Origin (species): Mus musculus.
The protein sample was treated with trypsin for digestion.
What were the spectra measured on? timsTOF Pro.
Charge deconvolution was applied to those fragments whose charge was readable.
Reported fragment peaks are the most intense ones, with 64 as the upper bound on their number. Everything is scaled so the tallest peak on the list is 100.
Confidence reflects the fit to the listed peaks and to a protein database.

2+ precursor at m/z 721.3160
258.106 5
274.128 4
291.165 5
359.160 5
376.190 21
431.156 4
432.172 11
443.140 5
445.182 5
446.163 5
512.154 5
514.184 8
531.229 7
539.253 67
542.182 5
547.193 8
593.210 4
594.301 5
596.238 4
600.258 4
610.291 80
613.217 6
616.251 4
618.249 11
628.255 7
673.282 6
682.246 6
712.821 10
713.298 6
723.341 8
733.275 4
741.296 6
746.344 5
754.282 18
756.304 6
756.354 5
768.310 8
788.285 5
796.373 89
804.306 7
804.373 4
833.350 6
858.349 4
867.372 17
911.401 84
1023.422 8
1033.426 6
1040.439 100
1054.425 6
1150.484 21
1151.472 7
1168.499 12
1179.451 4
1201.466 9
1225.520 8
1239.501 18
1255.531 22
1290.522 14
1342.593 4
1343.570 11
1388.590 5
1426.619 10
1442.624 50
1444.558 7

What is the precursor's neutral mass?
That works out to 1440.617 Da: (m/z − 1.00728) × 2.

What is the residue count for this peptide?
A total of 12 residues.

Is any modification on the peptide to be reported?
No, none to report.

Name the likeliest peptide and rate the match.
VSSQEDWAYNSR
Conf.: 0.99
Other possibilities: none close

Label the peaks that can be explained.
258.106 int(QE), 376.190 y3, 431.156 int(EDW), 432.172 int(SSQE), 539.253 y4, 610.291 y5, 628.255 b6-H2O, 796.373 y6, 911.401 y7, 1023.422 y8-NH3, 1040.439 y8, 1150.484 y9-H2O, 1151.472 y9-NH3, 1168.499 y9, 1255.531 y10